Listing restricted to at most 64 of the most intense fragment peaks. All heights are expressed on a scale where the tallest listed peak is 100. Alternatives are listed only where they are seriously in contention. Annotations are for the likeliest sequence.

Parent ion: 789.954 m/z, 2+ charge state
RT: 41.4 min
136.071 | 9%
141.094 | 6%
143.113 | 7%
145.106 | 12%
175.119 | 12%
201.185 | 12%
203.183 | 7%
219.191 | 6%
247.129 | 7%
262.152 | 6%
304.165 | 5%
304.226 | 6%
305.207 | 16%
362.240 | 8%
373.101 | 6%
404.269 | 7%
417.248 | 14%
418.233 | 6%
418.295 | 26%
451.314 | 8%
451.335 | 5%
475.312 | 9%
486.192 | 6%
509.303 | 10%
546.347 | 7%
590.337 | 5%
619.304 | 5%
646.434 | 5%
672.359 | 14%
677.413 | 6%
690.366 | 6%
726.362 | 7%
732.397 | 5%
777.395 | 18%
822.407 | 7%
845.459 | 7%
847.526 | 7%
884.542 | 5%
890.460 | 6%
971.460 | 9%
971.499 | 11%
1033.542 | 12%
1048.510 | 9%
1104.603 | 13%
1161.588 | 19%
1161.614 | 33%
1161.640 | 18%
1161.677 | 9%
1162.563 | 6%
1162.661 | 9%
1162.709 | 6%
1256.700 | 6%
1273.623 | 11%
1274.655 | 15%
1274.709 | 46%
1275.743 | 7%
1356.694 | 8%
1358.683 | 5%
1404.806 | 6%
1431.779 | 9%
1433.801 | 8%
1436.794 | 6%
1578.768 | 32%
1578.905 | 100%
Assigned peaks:
y1: 175.12
y2: 304.17
y3: 417.25
b1: 418.30
b2: 475.31
b3: 546.35
y5: 619.30
y6: 732.40
y7: 845.46
b6: 847.53
y9: 1033.54
y10: 1104.60
y11: 1161.61
b9: 1162.66
b10: 1275.74
b11: 1404.81
p: 1578.91
Potential peptides: {"(itraq8)-IGASTLLSDIER": "confident, 99%"}
Mods: an iTRAQ 8-plex tag on the N-terminus | Explained intensity: 37% | Bond coverage: 9 of 11 | Measured neutral mass: 1577.893 Da

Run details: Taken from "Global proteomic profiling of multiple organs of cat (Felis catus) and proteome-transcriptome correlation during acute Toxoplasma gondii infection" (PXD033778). The sample under study is from Felis catus. Sample conditions: time: 7 days post-infection. The peptides result from digestion with trypsin. Spectra from TripleTOF 5600.